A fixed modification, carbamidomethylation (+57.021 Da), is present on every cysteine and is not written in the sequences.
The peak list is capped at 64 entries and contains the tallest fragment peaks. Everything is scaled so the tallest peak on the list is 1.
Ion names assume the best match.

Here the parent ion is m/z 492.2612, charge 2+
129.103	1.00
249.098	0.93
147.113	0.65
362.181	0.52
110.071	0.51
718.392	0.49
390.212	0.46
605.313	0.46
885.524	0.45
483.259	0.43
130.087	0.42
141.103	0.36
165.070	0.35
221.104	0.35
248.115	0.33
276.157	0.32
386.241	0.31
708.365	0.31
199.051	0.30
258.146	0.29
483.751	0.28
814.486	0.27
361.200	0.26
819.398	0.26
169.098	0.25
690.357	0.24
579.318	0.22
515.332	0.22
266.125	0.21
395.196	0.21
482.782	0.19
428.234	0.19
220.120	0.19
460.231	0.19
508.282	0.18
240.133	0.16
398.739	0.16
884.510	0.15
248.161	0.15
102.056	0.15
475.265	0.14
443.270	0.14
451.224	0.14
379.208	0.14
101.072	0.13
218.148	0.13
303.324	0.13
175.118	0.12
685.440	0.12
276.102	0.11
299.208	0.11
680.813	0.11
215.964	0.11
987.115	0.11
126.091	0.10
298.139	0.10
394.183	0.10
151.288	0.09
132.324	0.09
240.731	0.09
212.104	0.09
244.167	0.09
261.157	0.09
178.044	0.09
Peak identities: 147.113 -> y1 +K, 276.157 -> y2 +E, 605.313 -> y5 +ISE, 718.392 -> y6 +L, 428.234 -> y7(2+) +H, 266.125 -> b2 +QH, 379.208 -> b3 +L, 579.318 -> b5 +IS, 708.365 -> b6 +E, 129.103 -> y1-18, 130.087 -> y1-17, 258.146 -> y2-18, 248.115 -> b2-18, 249.098 -> b2-17, 361.200 -> b3-18, 362.181 -> b3-17, 475.265 -> b4-17, 690.357 -> b6-18, 819.398 -> b7-18, 101.072 -> a1, 483.259 -> precursor-18(2+), 483.751 -> precursor-17(2+), 102.056 -> E immonium, 110.071 -> H immonium
Leading candidate: QHLISEEK (prob. 99%)
Modified residues: none
Chemical formula: C42H70N12O15
Monoisotopic mass: 982.5084 Da
Precursor error: -0.5 ppm
Share of listed intensity explained: 55%
Bonds covered: 6 of 7
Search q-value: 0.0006
Precursor neutral mass: 982.508 Da
Order not fixed by the main ion series: I4-S5

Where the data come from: Enzymatic digestion was performed using trypsin. Precursors were fragmented using HCD.